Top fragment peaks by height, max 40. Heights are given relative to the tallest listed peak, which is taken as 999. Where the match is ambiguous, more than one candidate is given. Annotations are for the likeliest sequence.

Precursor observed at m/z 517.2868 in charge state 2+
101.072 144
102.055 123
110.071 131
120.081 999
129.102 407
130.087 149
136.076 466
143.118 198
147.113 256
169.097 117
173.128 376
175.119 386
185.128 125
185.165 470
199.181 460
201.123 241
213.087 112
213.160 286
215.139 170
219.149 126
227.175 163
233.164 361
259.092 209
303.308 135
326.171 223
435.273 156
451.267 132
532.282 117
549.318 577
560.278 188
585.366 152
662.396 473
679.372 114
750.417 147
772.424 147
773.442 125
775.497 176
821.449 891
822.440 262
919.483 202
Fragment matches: y1 +R = 175.119; y3 +FI = 435.273; y4 +N = 549.318; y5 +L = 662.396; y6 +I = 775.497; b2 +EE = 259.092; y4-NH3 = 532.282; a1 = 102.055; immonium F = 120.081
Best match: EEILNFIR (99%)
Formula: C47H76N12O14
Error: -1.3 ppm
Intensity explained: 30%
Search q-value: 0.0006
Order not fixed by the main ion series: F6-I7

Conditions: Digested with trypsin. The fragments were produced by HCD.